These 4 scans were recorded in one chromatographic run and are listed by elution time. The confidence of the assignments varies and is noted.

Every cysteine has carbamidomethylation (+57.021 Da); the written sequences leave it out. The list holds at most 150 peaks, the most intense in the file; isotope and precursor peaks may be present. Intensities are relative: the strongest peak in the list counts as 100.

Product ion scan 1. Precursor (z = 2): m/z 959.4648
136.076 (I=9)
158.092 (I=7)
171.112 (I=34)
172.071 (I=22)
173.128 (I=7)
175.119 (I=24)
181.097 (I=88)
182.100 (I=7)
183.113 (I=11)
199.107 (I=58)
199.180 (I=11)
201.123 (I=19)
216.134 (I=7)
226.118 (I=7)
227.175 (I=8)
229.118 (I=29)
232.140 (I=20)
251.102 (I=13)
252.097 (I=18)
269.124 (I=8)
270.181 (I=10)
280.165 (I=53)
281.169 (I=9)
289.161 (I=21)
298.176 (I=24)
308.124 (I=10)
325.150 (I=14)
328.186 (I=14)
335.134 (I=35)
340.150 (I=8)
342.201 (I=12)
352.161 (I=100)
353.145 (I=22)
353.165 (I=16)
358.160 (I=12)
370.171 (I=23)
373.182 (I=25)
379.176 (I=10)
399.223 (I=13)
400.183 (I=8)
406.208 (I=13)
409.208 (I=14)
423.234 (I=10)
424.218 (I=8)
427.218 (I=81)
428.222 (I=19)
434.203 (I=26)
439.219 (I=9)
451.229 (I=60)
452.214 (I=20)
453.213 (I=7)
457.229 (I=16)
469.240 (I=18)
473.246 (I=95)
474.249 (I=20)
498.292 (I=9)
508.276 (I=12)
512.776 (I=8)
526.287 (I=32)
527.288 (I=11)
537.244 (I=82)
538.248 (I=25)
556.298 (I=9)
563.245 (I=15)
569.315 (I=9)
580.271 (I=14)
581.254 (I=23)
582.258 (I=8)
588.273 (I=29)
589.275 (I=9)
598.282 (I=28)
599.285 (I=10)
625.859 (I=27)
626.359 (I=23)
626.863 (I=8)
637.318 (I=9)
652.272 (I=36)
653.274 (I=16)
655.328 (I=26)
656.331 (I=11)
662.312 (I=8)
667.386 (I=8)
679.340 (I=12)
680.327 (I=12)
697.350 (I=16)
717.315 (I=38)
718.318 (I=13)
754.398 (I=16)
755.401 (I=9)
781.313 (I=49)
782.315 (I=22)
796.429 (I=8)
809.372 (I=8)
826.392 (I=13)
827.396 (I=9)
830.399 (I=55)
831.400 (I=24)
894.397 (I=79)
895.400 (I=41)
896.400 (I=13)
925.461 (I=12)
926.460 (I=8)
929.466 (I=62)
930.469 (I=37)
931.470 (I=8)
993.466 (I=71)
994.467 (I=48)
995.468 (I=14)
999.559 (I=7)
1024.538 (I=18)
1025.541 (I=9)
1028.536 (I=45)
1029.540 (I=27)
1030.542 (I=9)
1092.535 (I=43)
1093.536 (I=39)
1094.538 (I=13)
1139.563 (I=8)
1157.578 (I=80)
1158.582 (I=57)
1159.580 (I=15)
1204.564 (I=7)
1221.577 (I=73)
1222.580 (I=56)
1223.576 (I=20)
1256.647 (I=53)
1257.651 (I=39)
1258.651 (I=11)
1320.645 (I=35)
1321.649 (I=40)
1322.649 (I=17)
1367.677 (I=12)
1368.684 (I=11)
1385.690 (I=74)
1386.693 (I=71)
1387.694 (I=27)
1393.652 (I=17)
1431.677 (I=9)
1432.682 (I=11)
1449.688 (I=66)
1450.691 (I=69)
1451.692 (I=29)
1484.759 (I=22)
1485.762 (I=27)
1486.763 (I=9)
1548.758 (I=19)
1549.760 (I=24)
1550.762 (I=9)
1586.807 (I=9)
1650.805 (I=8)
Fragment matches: 175.119 = y1, 232.140 = y2, 379.176 = y3, 537.244 = y5, 652.272 = y6, 781.313 = y7, 894.397 = y8, 1320.645 = y12, 1449.688 = y13, 1548.758 = y14, 172.071 = b2, 269.124 = b3, 370.171 = b4, 469.240 = b5, 598.282 = b6, 1024.538 = b10, 158.092 = y1-NH3, 473.246 = y5-CH4SO, 588.273 = y6-CH4SO, 717.315 = y7-CH4SO, 830.399 = y8-CH4SO, 1256.647 = y12-CH4SO, 1385.690 = y13-CH4SO, 1431.677 = y13-H2O, 1484.759 = y14-CH4SO, 252.097 = b3-NH3, 352.161 = b4-H2O, 353.145 = b4-NH3, 451.229 = b5-H2O, 452.214 = b5-NH3, 580.271 = b6-H2O, 581.254 = b6-NH3, 280.165 = int PTV-H2O, 298.176 = int PTV, 340.150 = int LED-H2O, 358.160 = int LED, 427.218 = int PTVE, 281.169 = int PTV-H2O iso1, 353.165 = b4-H2O iso1, 428.222 = int PTVE iso1, 453.213 = b5-NH3 iso1, 474.249 = y5-CH4SO iso1, 538.248 = y5 iso1, 582.258 = b6-NH3 iso1, 589.275 = y6-CH4SO iso1, 599.285 = b6 iso1, 653.274 = y6 iso1, 718.318 = y7-CH4SO iso1, 782.315 = y7 iso1, 831.400 = y8-CH4SO iso1, 895.400 = y8 iso1, 896.400 = y8 iso2, 1025.541 = b10 iso1, 1257.651 = y12-CH4SO iso1, 1258.651 = y12-CH4SO iso2, 1321.649 = y12 iso1, 1322.649 = y12 iso2, 1386.693 = y13-CH4SO iso1, 1387.694 = y13-CH4SO iso2, 1432.682 = y13-H2O iso1, 1450.691 = y13 iso1, 1451.692 = y13 iso2, 1485.762 = y14-CH4SO iso1, 1486.763 = y14-CH4SO iso2, 1549.760 = y14 iso1, 1550.762 = y14 iso2
Suggested sequence: GNPTVEAE(+14.02)VILEDGTM(+15.99)GR (50%) / GNPTVEAE(+14.02)IVLEDGTM(+15.99)GR (35%)

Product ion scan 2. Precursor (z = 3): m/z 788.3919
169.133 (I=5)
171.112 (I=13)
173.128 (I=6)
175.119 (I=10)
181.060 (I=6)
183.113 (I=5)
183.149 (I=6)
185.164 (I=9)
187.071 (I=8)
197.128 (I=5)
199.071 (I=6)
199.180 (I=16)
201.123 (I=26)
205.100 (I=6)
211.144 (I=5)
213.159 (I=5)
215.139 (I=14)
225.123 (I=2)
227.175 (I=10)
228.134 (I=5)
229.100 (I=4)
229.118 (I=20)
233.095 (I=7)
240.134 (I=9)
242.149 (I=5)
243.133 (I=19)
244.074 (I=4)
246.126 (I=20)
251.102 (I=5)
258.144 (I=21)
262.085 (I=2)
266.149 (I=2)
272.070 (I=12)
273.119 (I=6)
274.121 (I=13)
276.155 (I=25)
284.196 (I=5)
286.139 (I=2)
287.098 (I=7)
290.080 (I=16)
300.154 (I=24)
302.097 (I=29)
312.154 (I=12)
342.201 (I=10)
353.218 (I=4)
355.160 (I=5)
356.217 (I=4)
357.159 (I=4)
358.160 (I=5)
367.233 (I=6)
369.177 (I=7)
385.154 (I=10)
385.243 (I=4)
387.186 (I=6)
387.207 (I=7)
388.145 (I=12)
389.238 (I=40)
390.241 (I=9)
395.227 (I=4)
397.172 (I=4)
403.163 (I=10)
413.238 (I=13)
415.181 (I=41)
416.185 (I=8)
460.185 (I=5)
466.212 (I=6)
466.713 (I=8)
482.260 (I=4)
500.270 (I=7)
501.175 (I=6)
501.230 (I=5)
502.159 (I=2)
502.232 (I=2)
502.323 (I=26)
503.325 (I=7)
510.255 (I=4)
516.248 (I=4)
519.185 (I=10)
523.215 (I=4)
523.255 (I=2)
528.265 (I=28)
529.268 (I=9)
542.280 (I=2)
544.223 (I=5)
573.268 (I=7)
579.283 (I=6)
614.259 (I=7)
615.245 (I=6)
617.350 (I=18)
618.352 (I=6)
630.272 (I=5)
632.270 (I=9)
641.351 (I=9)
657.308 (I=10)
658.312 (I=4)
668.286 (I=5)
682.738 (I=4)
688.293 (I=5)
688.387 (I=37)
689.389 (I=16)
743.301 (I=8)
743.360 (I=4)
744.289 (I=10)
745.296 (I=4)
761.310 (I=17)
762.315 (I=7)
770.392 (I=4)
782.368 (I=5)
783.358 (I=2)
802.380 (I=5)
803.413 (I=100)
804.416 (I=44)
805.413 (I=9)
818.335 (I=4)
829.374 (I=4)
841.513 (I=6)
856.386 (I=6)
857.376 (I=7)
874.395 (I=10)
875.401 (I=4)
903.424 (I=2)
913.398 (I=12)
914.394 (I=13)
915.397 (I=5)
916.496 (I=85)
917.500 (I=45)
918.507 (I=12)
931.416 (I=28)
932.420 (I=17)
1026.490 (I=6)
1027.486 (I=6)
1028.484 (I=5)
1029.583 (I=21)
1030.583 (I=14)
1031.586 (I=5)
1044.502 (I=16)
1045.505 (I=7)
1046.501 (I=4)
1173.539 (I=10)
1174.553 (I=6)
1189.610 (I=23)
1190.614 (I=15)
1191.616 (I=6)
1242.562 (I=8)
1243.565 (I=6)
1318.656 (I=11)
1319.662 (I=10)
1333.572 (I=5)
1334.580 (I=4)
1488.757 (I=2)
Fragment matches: 276.155 = y2, 389.238 = y3, 502.323 = y4, 617.350 = y5, 688.387 = y6, 803.413 = y7, 916.496 = y8, 1029.583 = y9, 1189.610 = y10, 1318.656 = y11, 1488.757 = y13, 233.095 = b2, 519.185 = b5, 632.270 = b6, 761.310 = b7, 874.395 = b8, 931.416 = b9, 1044.502 = b10, 1173.539 = b11, 1333.572 = b12, 258.144 = y2-H2O, 501.175 = b5-H2O, 502.159 = b5-NH3, 614.259 = b6-H2O, 615.245 = b6-NH3, 743.301 = b7-H2O, 744.289 = b7-NH3, 856.386 = b8-H2O, 857.376 = b8-NH3, 913.398 = b9-H2O, 914.394 = b9-NH3, 1026.490 = b10-H2O, 205.100 = a2, 903.424 = a9, 171.112 = int LG, 187.071 = int DA, 199.180 = int LI-CO, 201.123 = int DL-CO, 215.139 = int LE-CO, 225.123 = int LE-H2O, 227.175 = int LI, 229.118 = int DL, 243.133 = int LE, 246.126 = int CL-CO, 262.085 = int EC-CO, 272.070 = int EC-H2O, 273.119 = int TGN, 274.121 = int CL, 284.196 = int LGI, 287.098 = int GND, 290.080 = int EC, 300.154 = int ELG, 302.097 = int DAD, 342.201 = int LID, 356.217 = int LEL, 358.160 = int DLE, 385.154 = int IEC-H2O, 387.207 = int CLI, 388.145 = int TGND, 403.163 = int IEC, 413.238 = int LELG, 415.181 = int IDAD, 460.185 = int GIEC, 502.232 = int CLID, 516.248 = int IECL, 390.241 = y3 iso1, 416.185 = int IDAD iso1, 503.325 = y4 iso1, 618.352 = y5 iso1, 689.389 = y6 iso1, 745.296 = b7-NH3 iso1, 762.315 = b7 iso1, 804.416 = y7 iso1, 805.413 = y7 iso2, 875.401 = b8 iso1, 915.397 = b9-NH3 iso1, 917.500 = y8 iso1, 918.507 = y8 iso2, 932.420 = b9 iso1, 1027.486 = b10-H2O iso1, 1028.484 = b10-H2O iso2, 1030.583 = y9 iso1, 1031.586 = y9 iso2, 1045.505 = b10 iso1, 1046.501 = b10 iso2, 1174.553 = b11 iso1, 1190.614 = y10 iso1, 1191.616 = y10 iso2, 1319.662 = y11 iso1, 1334.580 = b12 iso1
Suggested sequence: MTGNDLELGIECLIDADILEK as its M+1 isotope (99%)
Molecular formula: C100H168N24O37S2

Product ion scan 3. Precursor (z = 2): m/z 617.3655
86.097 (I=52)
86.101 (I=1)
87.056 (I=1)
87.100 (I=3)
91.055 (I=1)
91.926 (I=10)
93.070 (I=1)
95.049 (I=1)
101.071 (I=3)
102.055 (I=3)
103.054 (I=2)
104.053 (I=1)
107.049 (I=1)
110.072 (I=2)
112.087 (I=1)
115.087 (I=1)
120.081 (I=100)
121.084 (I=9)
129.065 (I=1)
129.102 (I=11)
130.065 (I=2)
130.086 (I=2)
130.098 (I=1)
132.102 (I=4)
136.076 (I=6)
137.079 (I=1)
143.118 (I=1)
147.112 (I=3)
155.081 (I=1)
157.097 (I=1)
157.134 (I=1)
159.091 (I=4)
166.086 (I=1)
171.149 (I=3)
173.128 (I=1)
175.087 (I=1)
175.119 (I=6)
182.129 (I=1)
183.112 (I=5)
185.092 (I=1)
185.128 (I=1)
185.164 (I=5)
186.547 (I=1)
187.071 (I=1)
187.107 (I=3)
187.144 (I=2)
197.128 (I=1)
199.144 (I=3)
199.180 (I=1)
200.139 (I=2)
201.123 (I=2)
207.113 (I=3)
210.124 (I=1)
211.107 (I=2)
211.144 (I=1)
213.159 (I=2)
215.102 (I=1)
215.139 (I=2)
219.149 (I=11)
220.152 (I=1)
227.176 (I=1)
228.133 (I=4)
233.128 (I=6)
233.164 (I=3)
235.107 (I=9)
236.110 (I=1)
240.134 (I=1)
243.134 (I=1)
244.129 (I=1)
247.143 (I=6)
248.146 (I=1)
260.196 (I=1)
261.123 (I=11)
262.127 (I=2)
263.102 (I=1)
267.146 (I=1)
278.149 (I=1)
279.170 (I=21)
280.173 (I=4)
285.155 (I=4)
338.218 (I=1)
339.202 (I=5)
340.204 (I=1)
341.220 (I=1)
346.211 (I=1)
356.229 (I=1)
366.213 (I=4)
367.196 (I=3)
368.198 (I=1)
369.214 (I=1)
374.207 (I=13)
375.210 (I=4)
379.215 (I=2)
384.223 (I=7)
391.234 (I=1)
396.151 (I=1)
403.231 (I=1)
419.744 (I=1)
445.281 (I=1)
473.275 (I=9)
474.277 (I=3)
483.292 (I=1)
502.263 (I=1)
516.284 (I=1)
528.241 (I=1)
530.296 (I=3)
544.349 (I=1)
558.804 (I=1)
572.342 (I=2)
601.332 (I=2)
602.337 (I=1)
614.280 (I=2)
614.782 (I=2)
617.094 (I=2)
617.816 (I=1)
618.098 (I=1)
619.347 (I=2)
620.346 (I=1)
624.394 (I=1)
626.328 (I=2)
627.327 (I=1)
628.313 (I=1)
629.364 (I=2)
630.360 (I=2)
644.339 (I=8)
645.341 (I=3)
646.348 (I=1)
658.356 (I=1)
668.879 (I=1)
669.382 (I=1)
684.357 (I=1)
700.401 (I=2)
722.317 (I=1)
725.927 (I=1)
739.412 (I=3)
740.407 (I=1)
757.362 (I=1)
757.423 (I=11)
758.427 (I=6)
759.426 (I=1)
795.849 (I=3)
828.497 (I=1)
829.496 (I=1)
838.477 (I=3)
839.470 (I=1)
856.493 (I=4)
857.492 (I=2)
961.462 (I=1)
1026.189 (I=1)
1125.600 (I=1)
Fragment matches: 132.102 = y1, 279.170 = y2, 228.133 = b2, 285.155 = b3, 384.223 = b4, 644.339 = b6, 757.423 = b7, 856.493 = b8, 210.124 = b2-H2O, 211.107 = b2-NH3, 267.146 = b3-H2O, 366.213 = b4-H2O, 367.196 = b4-NH3, 626.328 = b6-H2O, 739.412 = b7-H2O, 838.477 = b8-H2O, 839.470 = b8-NH3, 101.071 = a1, 200.139 = a2, 356.229 = a4, 828.497 = a8, 129.102 = int VG-CO, 157.097 = int VG, 171.149 = int VV-CO, 185.164 = int IV-CO, 197.128 = int VP, 199.144 = int VV, 213.159 = int IV, 219.149 = int VF-CO, 233.128 = int PY-CO, 247.143 = int VF, 261.123 = int PY, 346.211 = int VVF, 374.207 = int PYI, 473.275 = int VPYI, 572.342 = int PYIVV, 86.097 = Imm-L/I, 120.081 = Imm-F, 136.076 = Imm-Y, 87.100 = Imm-L/I iso1, 121.084 = Imm-F iso1, 137.079 = Imm-Y iso1, 220.152 = int VF-CO iso1, 248.146 = int VF iso1, 262.127 = int PY iso1, 280.173 = y2 iso1, 368.198 = b4-NH3 iso1, 375.210 = int PYI iso1, 474.277 = int VPYI iso1, 627.327 = b6-H2O iso1, 645.341 = b6 iso1, 646.348 = b6 iso2, 758.427 = b7 iso1, 759.426 = b7 iso2, 829.496 = a8 iso1, 857.492 = b8 iso1
Suggested sequence: QVGVPYIVVFL (99%)
Molecular formula: C62H96N12O14
Precursor error: -0.4 ppm
Termini: one end was not made by the enzyme

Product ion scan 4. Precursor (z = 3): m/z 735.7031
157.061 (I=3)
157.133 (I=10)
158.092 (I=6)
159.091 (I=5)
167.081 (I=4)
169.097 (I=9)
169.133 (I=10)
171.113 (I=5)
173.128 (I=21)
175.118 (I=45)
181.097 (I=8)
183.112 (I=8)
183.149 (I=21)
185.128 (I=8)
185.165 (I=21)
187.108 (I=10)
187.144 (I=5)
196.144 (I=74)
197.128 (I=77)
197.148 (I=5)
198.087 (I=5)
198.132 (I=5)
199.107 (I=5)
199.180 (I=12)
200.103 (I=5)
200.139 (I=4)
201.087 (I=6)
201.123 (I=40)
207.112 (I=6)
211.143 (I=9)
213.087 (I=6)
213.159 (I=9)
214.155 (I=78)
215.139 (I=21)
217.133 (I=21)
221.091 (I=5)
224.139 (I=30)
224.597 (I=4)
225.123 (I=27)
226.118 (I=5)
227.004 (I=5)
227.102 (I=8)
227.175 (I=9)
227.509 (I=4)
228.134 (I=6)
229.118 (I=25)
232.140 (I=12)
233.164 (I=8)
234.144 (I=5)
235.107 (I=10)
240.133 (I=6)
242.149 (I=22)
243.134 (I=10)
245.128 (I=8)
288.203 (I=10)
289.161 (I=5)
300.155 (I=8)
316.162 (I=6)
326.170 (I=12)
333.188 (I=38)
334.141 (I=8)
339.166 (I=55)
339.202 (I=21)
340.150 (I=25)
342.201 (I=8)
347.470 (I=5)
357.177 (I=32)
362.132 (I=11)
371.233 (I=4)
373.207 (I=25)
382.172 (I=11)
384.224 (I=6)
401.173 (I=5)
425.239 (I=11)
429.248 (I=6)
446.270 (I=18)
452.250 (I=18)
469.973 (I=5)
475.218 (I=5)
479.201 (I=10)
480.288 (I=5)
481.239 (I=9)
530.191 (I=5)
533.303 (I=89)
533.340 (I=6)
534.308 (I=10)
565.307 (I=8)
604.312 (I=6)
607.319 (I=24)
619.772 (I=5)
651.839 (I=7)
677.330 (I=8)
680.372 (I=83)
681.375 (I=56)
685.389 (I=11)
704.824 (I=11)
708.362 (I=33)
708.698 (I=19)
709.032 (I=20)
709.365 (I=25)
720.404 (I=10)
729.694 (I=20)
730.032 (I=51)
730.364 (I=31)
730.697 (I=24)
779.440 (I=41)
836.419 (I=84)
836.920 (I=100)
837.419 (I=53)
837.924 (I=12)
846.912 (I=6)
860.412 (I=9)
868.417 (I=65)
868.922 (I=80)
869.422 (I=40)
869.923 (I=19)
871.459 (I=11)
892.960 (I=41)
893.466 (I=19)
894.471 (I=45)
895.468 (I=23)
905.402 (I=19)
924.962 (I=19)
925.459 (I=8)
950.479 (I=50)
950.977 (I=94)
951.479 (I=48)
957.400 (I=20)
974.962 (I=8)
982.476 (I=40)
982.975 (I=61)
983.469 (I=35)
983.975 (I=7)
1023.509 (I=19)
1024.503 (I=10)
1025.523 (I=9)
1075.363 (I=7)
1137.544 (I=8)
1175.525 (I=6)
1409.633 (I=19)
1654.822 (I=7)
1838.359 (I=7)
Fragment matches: 175.118 = y1, 232.140 = y2, 333.188 = y3, 446.270 = y4, 533.303 = y5, 680.372 = y6, 779.440 = y7, 894.471 = y8, 868.417 = y15²⁺, 924.962 = y16²⁺, 982.476 = y17²⁺, 242.149 = b2, 357.177 = b3, 158.092 = y1-NH3, 316.162 = y3-NH3, 429.248 = y4-NH3, 836.419 = y15-CH4SO²⁺, 892.960 = y16-CH4SO²⁺, 950.479 = y17-CH4SO²⁺, 224.139 = b2-H2O, 225.123 = b2-NH3, 339.166 = b3-H2O, 340.150 = b3-NH3, 452.250 = b4-H2O, 1409.633 = b12-NH3, 214.155 = a2, 729.694 = precursor-H2O³⁺, 326.170 = int DLP, 334.141 = int M(+15.99)SV, 342.201 = int IDL, 534.308 = y5 iso1, 681.375 = y6 iso1, 730.032 = precursor-H2O³⁺ iso1, 730.364 = precursor-H2O³⁺ iso2, 730.697 = precursor-H2O³⁺ iso3, 836.920 = y15-CH4SO²⁺ iso1, 837.419 = y15-CH4SO²⁺ iso2, 837.924 = y15-CH4SO²⁺ iso3, 868.922 = y15²⁺ iso1, 869.422 = y15²⁺ iso2, 869.923 = y15²⁺ iso3, 893.466 = y16-CH4SO²⁺ iso1, 895.468 = y8 iso1, 925.459 = y16²⁺ iso1, 950.977 = y17-CH4SO²⁺ iso1, 951.479 = y17-CH4SO²⁺ iso2, 982.975 = y17²⁺ iso1, 983.469 = y17²⁺ iso2, 983.975 = y17²⁺ iso3
Suggested sequence: QIDLPFLM(+15.99)SVEDVFSITGR + a sodium ion in place of a proton (+21.982 Da) (site open) (90%)

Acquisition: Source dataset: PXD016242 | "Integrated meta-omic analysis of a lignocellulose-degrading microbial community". The peptides result from digestion with trypsin. The fragmentation method was HCD, and the measurements were made on Q Exactive.